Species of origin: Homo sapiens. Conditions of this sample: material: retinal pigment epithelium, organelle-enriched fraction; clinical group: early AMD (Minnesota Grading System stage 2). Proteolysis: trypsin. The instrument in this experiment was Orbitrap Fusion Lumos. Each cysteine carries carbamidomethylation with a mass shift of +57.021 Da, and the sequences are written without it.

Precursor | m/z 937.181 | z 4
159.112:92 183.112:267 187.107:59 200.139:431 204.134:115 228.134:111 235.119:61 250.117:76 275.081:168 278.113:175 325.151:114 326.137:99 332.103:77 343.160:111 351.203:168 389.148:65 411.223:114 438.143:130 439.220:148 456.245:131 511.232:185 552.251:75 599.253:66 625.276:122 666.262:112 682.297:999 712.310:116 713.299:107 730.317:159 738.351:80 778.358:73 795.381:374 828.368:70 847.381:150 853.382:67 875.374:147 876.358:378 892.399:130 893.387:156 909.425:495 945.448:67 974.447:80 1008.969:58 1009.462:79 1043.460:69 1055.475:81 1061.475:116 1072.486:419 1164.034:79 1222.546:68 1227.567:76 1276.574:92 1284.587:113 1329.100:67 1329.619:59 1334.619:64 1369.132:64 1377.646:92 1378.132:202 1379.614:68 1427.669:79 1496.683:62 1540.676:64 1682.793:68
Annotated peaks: 204.13 y2, 351.20 y3, 511.23 y4, 625.28 y5, 682.30 y6, 795.38 y7, 909.43 y8, 1072.49 y9, 1329.62 y12, 1540.68 y14, 1008.97 y18 2+, 1227.57 y23 2+, 1284.59 y24 2+, 1377.65 y26 2+, 228.13 b2, 343.16 b3, 456.25 b4, 730.32 b6, 893.39 b7, 187.11 y2-NH3, 778.36 y7-NH3, 892.40 y8-NH3, 1369.13 y26-NH3 2+, 325.15 b3-H2O, 326.14 b3-NH3, 439.22 b4-NH3, 599.25 b5-NH3, 712.31 b6-H2O, 875.37 b7-H2O, 876.36 b7-NH3, 974.45 b8-H2O, 1061.48 b9-H2O, 1329.10 b25-NH3 2+, 200.14 a2, 235.12 int. HP, 250.12 int. NY-CO, 275.08 int. CN, 278.11 int. NY, 332.10 int. GNC, 389.15 int. DLC, 438.14 int. CNY, 1009.46 y18 2+ 13C
Sequences that fit: {"QVDLCNYVSVNGATAHPHIEND(-h2o)GTVYNIGNCFGK": "70%", "QVDLCNYVSVNGATAHPHIENDGT(-h2o)VYNIGNCFGK": "5%", "other": "25%"}
Same sequence; the site is what is uncertain.
Observed mass: 3744.695 Da